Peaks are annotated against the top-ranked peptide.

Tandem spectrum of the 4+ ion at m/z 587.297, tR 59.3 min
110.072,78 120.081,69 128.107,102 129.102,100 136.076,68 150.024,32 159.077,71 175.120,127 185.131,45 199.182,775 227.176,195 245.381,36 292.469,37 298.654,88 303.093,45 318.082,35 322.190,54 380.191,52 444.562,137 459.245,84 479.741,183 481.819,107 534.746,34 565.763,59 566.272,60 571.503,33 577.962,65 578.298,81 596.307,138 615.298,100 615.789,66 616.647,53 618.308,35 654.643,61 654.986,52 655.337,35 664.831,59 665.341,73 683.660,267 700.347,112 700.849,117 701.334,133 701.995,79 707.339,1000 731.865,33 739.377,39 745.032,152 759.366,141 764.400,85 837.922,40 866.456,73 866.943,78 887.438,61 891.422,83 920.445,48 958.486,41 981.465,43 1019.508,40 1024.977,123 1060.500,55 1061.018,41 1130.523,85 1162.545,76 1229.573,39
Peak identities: 110.07: imm(H); 120.08: imm(F); 136.08: imm(Y); 159.08: internal AS; 175.12: y1+; 185.13: internal IA; 199.18: a2+; 227.18: b2+; 298.65: y4++; 322.19: y2+; 380.19: y5++; 459.25: y3+; 479.74: y7++; 565.76: y9++; 577.96: y15+++; 578.30: y4-H2O+; 596.31: y4+; 615.30: b6+; 654.64: y17+++; 664.83: y11++; 683.66: y18+++; 700.35: y12++; 700.85: y12++ 13C; 707.34: y19+++; 745.03: y20+++; 759.37: y5+; 764.40: y13++; 837.92: y14++; 866.46: y15++; 866.94: b17-H2O++; 887.44: y6+; 981.47: y17++; 1024.98: y18++; 1060.50: y19++; 1130.52: y9+; 1229.57: y10+
ID: IIASDDGFKAVVGDAQYHHFR
Certainty: very strong
Mods: none
Elemental formula: C106H156N30O31
Theoretical neutral mass: 2345.1553 Da
Intensity explained: 75%
Neutral mass: 2345.159 Da
Residues the ladder does not order: G13-D14

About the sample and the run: Sample organism: Homo sapiens. Ions fragmented via HCD.